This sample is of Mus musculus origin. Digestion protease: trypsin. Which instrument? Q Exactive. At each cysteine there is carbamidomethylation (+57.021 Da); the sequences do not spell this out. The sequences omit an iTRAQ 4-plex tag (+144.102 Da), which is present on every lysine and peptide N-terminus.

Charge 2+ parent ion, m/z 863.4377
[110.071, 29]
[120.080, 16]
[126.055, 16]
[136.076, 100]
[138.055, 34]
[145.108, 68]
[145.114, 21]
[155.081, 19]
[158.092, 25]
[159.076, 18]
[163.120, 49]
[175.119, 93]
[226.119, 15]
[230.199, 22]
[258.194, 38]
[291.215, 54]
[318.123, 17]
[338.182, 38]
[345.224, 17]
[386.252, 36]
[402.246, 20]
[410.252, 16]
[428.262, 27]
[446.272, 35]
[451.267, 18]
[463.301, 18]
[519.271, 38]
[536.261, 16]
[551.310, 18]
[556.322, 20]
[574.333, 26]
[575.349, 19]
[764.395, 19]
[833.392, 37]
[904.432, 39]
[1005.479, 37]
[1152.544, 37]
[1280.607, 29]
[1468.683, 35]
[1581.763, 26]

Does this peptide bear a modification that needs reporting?
No modifications to list.

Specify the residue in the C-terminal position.
The residue is arginine (R).

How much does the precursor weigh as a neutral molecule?
Mass (neutral) 1724.861 Da, computed as (m/z − 1.00728) × 2.

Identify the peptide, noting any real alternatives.
LSTQFTAANELACR (99%)

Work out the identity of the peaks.
imm. F 120.080
tag ion 145.108
y1-NH3 158.092
y1 175.119
a1 230.199
b1 258.194
y2-NH3 318.123
b2 345.224
b3-H2O 428.262
b3 446.272
y4 519.271
b4-H2O 556.322
b4 574.333
y7 833.392
y8 904.432
y9 1005.479
y10 1152.544
y11 1280.607
y13 1468.683